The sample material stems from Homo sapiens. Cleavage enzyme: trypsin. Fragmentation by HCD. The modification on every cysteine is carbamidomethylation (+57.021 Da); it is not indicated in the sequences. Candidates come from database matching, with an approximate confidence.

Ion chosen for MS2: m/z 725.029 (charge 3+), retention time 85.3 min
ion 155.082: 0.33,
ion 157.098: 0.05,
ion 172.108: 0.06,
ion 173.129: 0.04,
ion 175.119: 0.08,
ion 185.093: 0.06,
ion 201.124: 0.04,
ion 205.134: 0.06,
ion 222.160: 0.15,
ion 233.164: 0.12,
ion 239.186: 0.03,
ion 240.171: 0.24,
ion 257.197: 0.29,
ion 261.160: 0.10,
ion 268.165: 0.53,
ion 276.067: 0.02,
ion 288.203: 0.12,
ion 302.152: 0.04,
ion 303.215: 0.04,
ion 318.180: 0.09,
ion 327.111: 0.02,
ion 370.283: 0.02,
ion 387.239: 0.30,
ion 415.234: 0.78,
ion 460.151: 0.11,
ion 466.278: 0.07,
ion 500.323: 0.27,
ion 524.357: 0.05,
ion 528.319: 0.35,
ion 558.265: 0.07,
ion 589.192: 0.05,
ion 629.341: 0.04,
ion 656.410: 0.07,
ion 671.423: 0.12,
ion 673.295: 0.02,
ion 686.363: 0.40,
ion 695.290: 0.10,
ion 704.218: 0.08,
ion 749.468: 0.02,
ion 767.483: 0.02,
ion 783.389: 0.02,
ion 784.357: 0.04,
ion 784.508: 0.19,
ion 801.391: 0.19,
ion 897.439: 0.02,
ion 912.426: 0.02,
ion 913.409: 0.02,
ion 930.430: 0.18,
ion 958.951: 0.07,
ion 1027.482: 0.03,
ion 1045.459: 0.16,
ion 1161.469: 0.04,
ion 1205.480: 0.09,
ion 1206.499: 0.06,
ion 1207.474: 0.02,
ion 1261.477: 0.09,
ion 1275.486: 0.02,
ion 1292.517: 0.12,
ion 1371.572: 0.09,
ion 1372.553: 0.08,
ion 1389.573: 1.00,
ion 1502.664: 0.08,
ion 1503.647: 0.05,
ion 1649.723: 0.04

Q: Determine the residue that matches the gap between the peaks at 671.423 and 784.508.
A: Observed difference: 113.085. Matching residue: leucine or isoleucine (L/I). Residue mass: 113.084.

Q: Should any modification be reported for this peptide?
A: The answer is no.

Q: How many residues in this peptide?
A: A total of 18 residues.

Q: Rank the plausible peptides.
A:
  KKPGIFIPSCDEDGYYRK	99%

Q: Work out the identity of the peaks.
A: 155.082 -> int(PG); 157.098 -> int(PS-CO); 185.093 -> int(PS); 233.164 -> int(IF-CO); 239.186 -> b2-H2O; 240.171 -> b2-NH3; 257.197 -> b2; 261.160 -> int(IF); 268.165 -> int(PGI); 276.067 -> int(CD); 303.215 -> y2; 318.180 -> int(GIF); 415.234 -> int(PGIF); 460.151 -> int(PSCD); 466.278 -> y3; 524.357 -> b5; 528.319 -> int(PGIFI); 589.192 -> int(PSCDE); 629.341 -> y4; 671.423 -> b6; 686.363 -> y5; 695.290 -> y11(2+); 704.218 -> int(PSCDED); 767.483 -> b7-NH3; 784.357 -> y6-NH3; 784.508 -> b7; 801.391 -> y6; 912.426 -> y7-H2O; 913.409 -> y7-NH3; 930.430 -> y7; 958.951 -> y16(2+); 1045.459 -> y8; 1205.480 -> y9; 1275.486 -> y10-NH3; 1292.517 -> y10; 1371.572 -> y11-H2O; 1372.553 -> y11-NH3; 1389.573 -> y11; 1502.664 -> y12; 1649.723 -> y13

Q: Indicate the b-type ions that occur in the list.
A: b2, b5, b6 and b7.

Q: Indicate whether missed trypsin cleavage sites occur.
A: Yes, 2: after K1 and R17.

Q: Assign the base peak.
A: The peak at m/z 1389.573 is assigned to y11, which represents the last 11 residues (PSCDEDGYYRK), charge 1+.

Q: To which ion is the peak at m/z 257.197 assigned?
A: m/z: 257.197 | Ion: b2 | Description: the first 2 residues (KK), charge 1+